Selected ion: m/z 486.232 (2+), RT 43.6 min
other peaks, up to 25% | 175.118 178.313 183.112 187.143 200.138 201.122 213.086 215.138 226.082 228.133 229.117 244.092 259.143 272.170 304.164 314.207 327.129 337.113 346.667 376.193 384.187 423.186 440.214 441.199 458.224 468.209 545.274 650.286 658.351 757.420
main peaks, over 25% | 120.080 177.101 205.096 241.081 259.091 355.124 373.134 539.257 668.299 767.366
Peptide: GFVEYNSR, probability 99%
PTMs: none; Molecular formula: C43H62N12O14; Calculated mass: 970.4508 Da; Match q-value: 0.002; Precursor neutral mass: 970.449 Da; Stretches of unproven order: G1-F2, N6-S7
Fragment ions: 120.080 = imm(F), 175.118 = y1, 177.101 = a2, 201.122 = internal-VE-CO, 205.096 = b2, 229.117 = internal-VE, 304.164 = b3, 376.193 = y3, 384.187 = y6(2+), 539.257 = y4, 650.286 = y5-H2O, 668.299 = y5, 767.366 = y6

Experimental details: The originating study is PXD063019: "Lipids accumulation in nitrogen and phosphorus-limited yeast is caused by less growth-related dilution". The study covers Yarrowia lipolytica and Rhodotorula toruloides. Sample conditions: strain: IFO0880; material: cells; method: label-free data-dependent acquisition, Orbitrap Fusion Lumos. Proteolysis: trypsin. Fragmentation type: HCD.